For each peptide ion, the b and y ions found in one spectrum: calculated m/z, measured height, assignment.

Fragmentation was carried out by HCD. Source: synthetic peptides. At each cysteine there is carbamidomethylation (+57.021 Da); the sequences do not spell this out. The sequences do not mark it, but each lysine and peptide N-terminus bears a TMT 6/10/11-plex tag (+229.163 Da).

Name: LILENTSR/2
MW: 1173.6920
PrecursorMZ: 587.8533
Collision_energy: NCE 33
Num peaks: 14
175.119 86 y1
262.151 15 y2
343.254 100 b1
363.199 10 y3
456.338 71 b2
477.242 73 y4
569.422 62 b3
606.284 20 y5
698.465 85 b4
719.368 56 y6
812.508 41 b5
832.452 83 y7
913.556 23 b6
1000.588 24 b7

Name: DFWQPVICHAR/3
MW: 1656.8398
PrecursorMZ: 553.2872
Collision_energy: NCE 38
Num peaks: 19
175.119 16 y1
192.111 1 y3^2+
246.156 9 y2
272.126 3 y4^2+
328.668 6 y5^2+
345.197 40 b1
378.203 2 y6^2+
383.215 14 y3
426.729 10 y7^2+
492.266 100 b2
543.246 38 y4
656.330 62 y5
657.332 18 y10^2+
678.345 53 b3
755.398 18 y6
806.403 32 b4
852.451 70 y7
980.509 1 y8
1002.525 2 b6

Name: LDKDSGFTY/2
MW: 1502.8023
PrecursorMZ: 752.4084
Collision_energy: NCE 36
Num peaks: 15
182.081 7 y1
283.129 8 y2
343.254 13 b1
458.281 42 b2
465.787 100 b4^2+
509.303 16 b5^2+
537.813 38 b6^2+
611.348 45 b7^2+
661.871 22 b8^2+
930.566 5 b4
1017.598 2 b5
1046.536 15 y7
1074.620 4 b6
1161.562 8 y8
1221.688 2 b7

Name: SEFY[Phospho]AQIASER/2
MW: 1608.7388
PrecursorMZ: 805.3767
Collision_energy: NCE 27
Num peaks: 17
175.119 100 y1
304.162 18 y2
317.202 27 b1
391.194 33 y3
446.245 39 b2
462.231 32 y4
575.315 12 y5
593.313 14 b3
703.373 8 y6
907.380 11 b5
1017.440 13 y8
1035.439 26 b6
1148.523 29 b7
1164.509 29 y9
1219.560 30 b8
1293.551 9 y10
1435.634 15 b10

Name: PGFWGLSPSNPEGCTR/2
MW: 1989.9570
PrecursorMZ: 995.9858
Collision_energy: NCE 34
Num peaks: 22
175.119 30 y1
276.167 7 y2
384.244 38 b2
436.197 6 y3
493.219 81 y4
531.313 100 b3
717.392 54 b4
719.314 45 y6
774.414 46 b5
833.357 8 y7
887.498 66 b6
974.530 97 b7
1017.442 63 y9
1104.474 43 y10
1158.615 9 b9
1217.558 12 y11
1272.657 30 b10
1274.579 47 y12
1460.659 20 y13
1498.753 9 b12
1555.774 6 b13
1664.749 7 y15

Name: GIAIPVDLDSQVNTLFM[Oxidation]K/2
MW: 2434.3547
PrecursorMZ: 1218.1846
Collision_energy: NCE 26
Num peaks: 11
376.276 5 y1
400.276 9 b2
471.313 32 b3
523.311 5 y2
584.397 100 b4
670.380 5 y3
780.518 5 b6
895.545 18 b7
1123.656 9 b9
1210.688 5 b10
1312.713 5 y9

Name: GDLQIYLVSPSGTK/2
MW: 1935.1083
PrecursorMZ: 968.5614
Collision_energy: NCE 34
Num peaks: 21
287.192 5 b1
376.276 29 y1
402.219 66 b2
477.323 10 y2
515.303 27 b3
534.345 20 y3
621.377 7 y4
643.361 90 b4
718.430 93 y5
756.445 61 b5
805.462 100 y6
904.530 39 y7
919.509 59 b6
1017.614 27 y8
1032.593 49 b7
1131.661 41 b8
1180.677 32 y9
1218.693 20 b9
1293.762 10 y10
1421.820 5 y11
1534.904 2 y12

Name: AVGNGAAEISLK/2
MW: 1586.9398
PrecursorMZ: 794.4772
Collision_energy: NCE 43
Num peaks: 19
301.207 100 b1
376.276 61 y1
400.276 43 b2
457.297 18 b3
489.360 24 y2
571.340 21 b4
576.392 43 y3
628.362 27 b5
689.476 20 y4
699.399 35 b6
770.436 27 b7
818.518 10 y5
889.556 9 y6
899.478 53 b8
960.593 4 y7
1012.562 13 b9
1017.614 9 y8
1099.594 11 b10
1188.679 8 y10

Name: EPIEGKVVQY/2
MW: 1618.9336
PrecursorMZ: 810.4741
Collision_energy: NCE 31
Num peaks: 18
310.140 3 y2
359.213 93 b1
456.266 5 b2
556.839 19 b6^2+
569.350 9 b3
606.374 39 b7^2+
631.371 10 y9^2+
655.908 62 b8^2+
698.392 22 b4
719.937 66 b9^2+
865.534 4 y5
922.556 27 y6
1051.599 15 y7
1112.672 3 b6
1164.683 4 y8
1211.740 5 b7
1261.735 100 y9
1310.808 4 b8

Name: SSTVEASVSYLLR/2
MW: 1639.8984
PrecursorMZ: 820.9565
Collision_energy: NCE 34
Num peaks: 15
175.119 100 y1
317.202 50 b1
404.234 25 b2
505.282 50 b3
604.350 50 b4
733.393 50 b5
804.430 50 b6
891.462 25 b7
908.520 50 y8
1037.563 50 y9
1077.562 25 b9
1136.631 25 y10
1237.679 25 y11
1324.711 50 y12
1353.710 25 b11

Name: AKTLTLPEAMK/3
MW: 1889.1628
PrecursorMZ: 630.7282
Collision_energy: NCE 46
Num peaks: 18
301.207 26 b1
329.736 14 b2^2+
376.276 100 y1
380.260 65 b3^2+
436.802 79 b4^2+
487.326 61 b5^2+
507.316 44 y2
543.868 14 b6^2+
578.353 74 y3
656.916 7 b8^2+
658.465 19 b2
707.396 43 y4
759.513 24 b3
804.449 65 y5
872.597 23 b4
917.533 5 y6
973.645 18 b5
1086.729 6 b6

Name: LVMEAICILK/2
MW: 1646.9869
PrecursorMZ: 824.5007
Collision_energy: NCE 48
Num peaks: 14
343.254 100 b1
376.276 36 y1
442.323 60 b2
489.360 20 y2
573.363 27 b3
602.444 5 y3
702.406 50 b4
762.474 8 y4
773.443 32 b5
875.559 2 y5
886.527 9 b6
946.596 2 y6
1046.558 3 b7
1206.679 1 y8

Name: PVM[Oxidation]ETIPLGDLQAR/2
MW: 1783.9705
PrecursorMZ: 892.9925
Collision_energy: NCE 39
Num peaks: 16
175.119 33 y1
246.156 8 y2
327.223 3 b1
374.215 6 y3
426.291 33 b2
487.299 100 y4
573.327 3 b3
602.326 2 y5
659.347 7 y6
702.369 4 b4
803.417 11 b5
869.484 31 y8
916.501 9 b6
982.568 12 y9
1083.616 11 y10
1212.658 6 y11

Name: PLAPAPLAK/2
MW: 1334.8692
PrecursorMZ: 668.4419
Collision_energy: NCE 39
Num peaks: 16
327.223 6 b1
329.228 4 y4^2+
376.276 35 y1
440.307 96 b2
447.313 28 y2
511.344 100 b3
560.397 4 y3
608.397 5 b4
657.450 83 y4
679.434 22 b5
728.487 11 y5
825.540 73 y6
889.571 3 b7
896.577 15 y7
960.608 3 b8
1009.661 2 y8